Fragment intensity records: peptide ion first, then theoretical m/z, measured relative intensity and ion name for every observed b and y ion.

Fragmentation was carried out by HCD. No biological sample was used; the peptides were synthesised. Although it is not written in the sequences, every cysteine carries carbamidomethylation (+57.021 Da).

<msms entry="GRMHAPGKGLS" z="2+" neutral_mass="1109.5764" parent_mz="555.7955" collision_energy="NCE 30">
<x>214.130 219.134 277.137 325.663 345.170 354.174 404.250 418.221 446.732 461.272 482.229 503.274 553.266 558.325 629.362 650.319 707.341 835.436 892.457</x>
<height>3 2 3 3 5 3 5 56 63 5 25 100 75 40 10 3 11 11 5</height>
<label>"b2" "y2" "b5^2" "b6^2" "b3" "b7^2" "y4" "b8^2" "b9^2" "y5" "b4" "b10^2" "b5" "y6" "y7" "b6" "b7" "b8" "b9"</label>
</msms>

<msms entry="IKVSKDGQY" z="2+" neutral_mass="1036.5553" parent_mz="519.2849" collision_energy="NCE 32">
<x>182.081 242.186 310.140 341.255 367.161 428.287 428.748 462.743 482.188 556.382 610.283 697.315 796.384 856.489 924.479</x>
<height>11 20 2 10 2 1 2 44 2 1 14 45 100 4 13</height>
<label>"y1" "b2" "y2" "b3" "y3" "b4" "b8^2" "y8^2" "y4" "b5" "y5" "y6" "y7" "b8" "y8"</label>
</msms>

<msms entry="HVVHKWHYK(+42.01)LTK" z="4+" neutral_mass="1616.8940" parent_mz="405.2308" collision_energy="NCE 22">
<x>147.113 237.135 266.179 301.182 308.837 336.203 347.710 361.245 363.191 382.554 394.222 419.893 457.588 461.263 462.751 473.262 491.270 494.286 509.279 531.350 573.327 629.336 685.878 694.413</x>
<height>82 78 9 54 89 27 75 29 31 68 16 100 100 36 75 11 72 32 84 38 82 40 16 41</height>
<label>"y1" "b2" "y4^2" "b5^2" "b7^3" "b3" "y5^2" "y3" "b8^3" "y8^3" "b6^2" "b9^3" "b10^3" "y10^3" "b7^2" "b4" "b11^3" "y11^3" "y7^2" "y4" "y8^2" "b9^2" "b10^2" "y5"</label>
</msms>

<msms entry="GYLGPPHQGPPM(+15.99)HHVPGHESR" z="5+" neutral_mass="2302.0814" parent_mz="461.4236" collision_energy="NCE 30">
<x>175.119 221.092 262.151 264.630 306.823 334.176 341.667 391.198 459.731 485.230 528.253 573.602 585.274 605.953 638.304 650.304 657.311 682.327 693.325 698.831 727.341 781.395 791.371 859.900 908.426 918.454</x>
<height>7 34 17 8 2 3 30 21 8 3 14 11 14 21 10 8 9 100 3 2 8 17 3 3 6 8</height>
<label>"y1" "b2" "y2" "y4^2" "y8^3" "b3" "y6^2" "b4" "y8^2" "y13^3" "y4" "y15^3" "y5" "y16^3" "y17^3" "y11^2" "y18^3" "y6" "b13^2" "y12^2" "y13^2" "y7" "y14^2" "y15^2" "y16^2" "y8"</label>
</msms>